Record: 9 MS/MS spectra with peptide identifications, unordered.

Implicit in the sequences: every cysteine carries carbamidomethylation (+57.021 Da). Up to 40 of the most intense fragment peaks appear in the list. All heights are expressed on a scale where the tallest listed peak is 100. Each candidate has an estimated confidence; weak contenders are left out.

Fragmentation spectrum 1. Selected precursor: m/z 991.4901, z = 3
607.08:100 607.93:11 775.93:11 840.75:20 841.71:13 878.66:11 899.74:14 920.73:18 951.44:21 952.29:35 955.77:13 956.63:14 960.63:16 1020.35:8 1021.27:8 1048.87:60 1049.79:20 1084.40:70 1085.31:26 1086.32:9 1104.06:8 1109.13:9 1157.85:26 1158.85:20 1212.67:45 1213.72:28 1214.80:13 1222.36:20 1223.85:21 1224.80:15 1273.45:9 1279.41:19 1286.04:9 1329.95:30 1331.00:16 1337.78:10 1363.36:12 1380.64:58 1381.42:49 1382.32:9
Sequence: NVTTDQFAGVAADELIDPRPWCEIVR - fairly confident, 90%
Fragment ions:
  1212.67 y9
  607.08 y9++
  899.74 y14++
  1020.35 y17++
  1048.87 y18++
  1084.40 y19++
  1157.85 y20++
  1279.41 y22++
  1329.95 y23++
  1380.64 y24++
  920.73 y24+++ or b18-H2O++
  1213.72 y9 13C

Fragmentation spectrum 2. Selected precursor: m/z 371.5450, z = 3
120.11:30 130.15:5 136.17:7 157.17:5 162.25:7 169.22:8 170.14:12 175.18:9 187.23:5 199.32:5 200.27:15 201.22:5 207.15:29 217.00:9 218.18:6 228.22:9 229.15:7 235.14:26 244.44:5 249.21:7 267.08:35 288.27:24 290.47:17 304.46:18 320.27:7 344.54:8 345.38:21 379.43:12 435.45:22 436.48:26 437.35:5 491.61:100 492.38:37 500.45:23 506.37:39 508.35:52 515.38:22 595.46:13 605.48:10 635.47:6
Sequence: IQHVEAFLR - confident, 99%
Fragment ions:
  175.18 y1
  288.27 y2
  435.45 y3
  506.37 y4
  635.47 y5
  436.48 y7++
  500.45 y8++
  304.46 b5++
  157.17 y1-H2O
  120.11 imm(F)

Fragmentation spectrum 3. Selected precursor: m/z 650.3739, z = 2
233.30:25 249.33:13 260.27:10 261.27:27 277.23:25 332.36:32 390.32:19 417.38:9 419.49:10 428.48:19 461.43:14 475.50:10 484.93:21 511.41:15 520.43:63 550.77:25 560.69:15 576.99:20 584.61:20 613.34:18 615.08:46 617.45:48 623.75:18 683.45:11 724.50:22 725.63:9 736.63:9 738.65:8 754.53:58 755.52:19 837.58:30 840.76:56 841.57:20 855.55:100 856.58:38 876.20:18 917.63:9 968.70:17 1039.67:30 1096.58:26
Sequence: FLAITHGVSAVGK - confident, 99%
Fragment ions:
  461.43 y5
  617.45 y7
  754.53 y8
  855.55 y9
  428.48 y9++
  968.70 y10
  484.93 y10++
  1039.67 y11
  520.43 y11++
  576.99 y12++
  261.27 b2
  332.36 b3
  683.45 b6
  1096.58 b11
  419.49 y9-H2O++
  511.41 y11-H2O++
  233.30 a2
  417.38 a4
  755.52 y8 13C
  856.58 y9 13C

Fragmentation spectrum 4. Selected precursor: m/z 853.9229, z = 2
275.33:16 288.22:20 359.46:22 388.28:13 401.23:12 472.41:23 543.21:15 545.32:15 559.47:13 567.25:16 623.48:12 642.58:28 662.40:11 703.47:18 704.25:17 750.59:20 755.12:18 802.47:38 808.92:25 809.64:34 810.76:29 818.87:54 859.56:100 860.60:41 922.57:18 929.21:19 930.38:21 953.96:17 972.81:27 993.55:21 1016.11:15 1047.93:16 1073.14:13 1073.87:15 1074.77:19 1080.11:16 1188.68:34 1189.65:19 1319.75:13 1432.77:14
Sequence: NCLMDTLGCGLLALR - confident, 99%
Fragment ions:
  288.22 y2
  359.46 y3
  472.41 y4
  642.58 y6
  802.47 y7
  859.56 y8
  972.81 y9
  1073.87 y10
  1188.68 y11
  1319.75 y12
  1432.77 y13
  275.33 b2
  388.28 b3
  860.60 y8 13C
  1189.65 y11 13C

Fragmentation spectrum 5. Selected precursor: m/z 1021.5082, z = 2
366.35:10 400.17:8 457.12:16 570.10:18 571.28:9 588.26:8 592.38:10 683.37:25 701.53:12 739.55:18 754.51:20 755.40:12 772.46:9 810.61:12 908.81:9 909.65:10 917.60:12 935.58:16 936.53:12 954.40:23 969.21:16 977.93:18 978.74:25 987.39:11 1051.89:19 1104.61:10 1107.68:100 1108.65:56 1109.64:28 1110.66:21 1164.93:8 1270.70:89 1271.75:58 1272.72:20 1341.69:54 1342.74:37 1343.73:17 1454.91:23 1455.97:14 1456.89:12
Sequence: EQCGLLAYSPLAFGMLSGK - fairly confident, 90%
Fragment ions:
  592.38 y6
  739.55 y7
  810.61 y8
  1107.68 y11
  1270.70 y12
  1341.69 y13
  1454.91 y14
  588.26 b5
  701.53 b6
  772.46 b7
  935.58 b8
  400.17 b3-H2O
  457.12 b4-H2O
  683.37 b6-H2O
  754.51 b7-H2O
  917.60 b8-H2O
  936.53 b8 13C
  1108.65 y11 13C
  1271.75 y12 13C
  1342.74 y13 13C
  1455.97 y14 13C

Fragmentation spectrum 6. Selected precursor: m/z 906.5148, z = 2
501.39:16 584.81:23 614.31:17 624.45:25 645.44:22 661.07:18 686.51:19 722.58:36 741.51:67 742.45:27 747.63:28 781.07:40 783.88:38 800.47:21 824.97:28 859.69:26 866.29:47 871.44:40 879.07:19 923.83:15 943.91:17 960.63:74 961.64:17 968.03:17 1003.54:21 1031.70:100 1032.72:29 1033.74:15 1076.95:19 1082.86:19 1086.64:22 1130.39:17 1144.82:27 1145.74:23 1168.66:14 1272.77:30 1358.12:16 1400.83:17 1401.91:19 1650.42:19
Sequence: INLAQQLATTLEQAGIK - fairly confident, 90%
Fragment ions:
  645.44 y6
  859.69 y8
  960.63 y9
  1031.70 y10
  1144.82 y11
  1272.77 y12
  1400.83 y13
  741.51 y7-NH3
  742.45 y7-NH3 13C
  961.64 y9 13C
  1032.72 y10 13C
  1145.74 y11 13C

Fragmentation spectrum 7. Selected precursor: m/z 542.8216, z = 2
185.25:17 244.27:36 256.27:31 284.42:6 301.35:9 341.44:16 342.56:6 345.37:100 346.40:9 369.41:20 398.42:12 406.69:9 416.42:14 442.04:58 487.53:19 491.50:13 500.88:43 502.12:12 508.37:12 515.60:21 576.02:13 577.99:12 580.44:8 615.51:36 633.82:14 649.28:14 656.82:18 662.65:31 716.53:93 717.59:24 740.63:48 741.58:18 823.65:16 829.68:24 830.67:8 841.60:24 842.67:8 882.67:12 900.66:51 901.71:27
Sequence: LAALTQAATPK - confident, 99%
Fragment ions:
  244.27 y2
  345.37 y3
  416.42 y4
  487.53 y5
  615.51 y6
  716.53 y7
  829.68 y8
  900.66 y9
  185.25 b2
  256.27 b3
  369.41 b4
  740.63 b8
  841.60 b9
  398.42 y4-H2O
  882.67 y9-H2O
  580.44 b6-H2O
  823.65 b9-H2O
  341.44 a4
  717.59 y7 13C
  741.58 b8 13C
  830.67 y8 13C
  842.67 b9 13C
  901.71 y9 13C

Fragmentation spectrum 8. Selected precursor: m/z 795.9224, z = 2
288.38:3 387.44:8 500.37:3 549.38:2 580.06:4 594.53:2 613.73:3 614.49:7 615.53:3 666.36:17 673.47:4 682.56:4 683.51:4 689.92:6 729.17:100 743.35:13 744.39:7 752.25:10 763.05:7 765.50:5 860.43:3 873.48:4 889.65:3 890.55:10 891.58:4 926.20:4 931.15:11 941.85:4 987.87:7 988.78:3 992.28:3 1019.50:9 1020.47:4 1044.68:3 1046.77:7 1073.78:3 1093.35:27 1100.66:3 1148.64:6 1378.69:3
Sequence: LVTEEEFENIVIR - confident, 99%
Fragment ions:
  288.38 y2
  387.44 y3
  500.37 y4
  614.49 y5
  743.35 y6
  890.55 y7
  1019.50 y8
  1148.64 y9
  1378.69 y11
  689.92 y11++
  873.48 y7-NH3
  683.51 b6-H2O
  673.47 a6
  615.53 y5 13C
  744.39 y6 13C
  891.58 y7 13C
  1020.47 y8 13C

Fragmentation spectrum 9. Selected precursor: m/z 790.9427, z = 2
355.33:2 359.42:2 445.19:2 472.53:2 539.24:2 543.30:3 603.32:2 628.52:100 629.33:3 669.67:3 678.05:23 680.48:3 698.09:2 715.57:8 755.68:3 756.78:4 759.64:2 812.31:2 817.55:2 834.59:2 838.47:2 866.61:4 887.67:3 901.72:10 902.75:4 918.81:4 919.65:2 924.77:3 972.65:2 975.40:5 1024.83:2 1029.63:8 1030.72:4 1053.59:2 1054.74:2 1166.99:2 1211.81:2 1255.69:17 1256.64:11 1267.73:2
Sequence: LLVPEGAWGDALLAR - confident, 99%
Fragment ions:
  543.30 y5
  715.57 y7
  901.72 y8
  1029.63 y10
  1255.69 y12
  628.52 y12++
  678.05 y13++
  680.48 b7
  866.61 b8
  838.47 a8
  902.75 y8 13C
  1030.72 y10 13C
  1256.64 y12 13C

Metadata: Peptides were produced with trypsin as the protease. Acquisition instrument: LTQ Orbitrap Velos. Expect fragment mass errors of up to 0.5 m/z.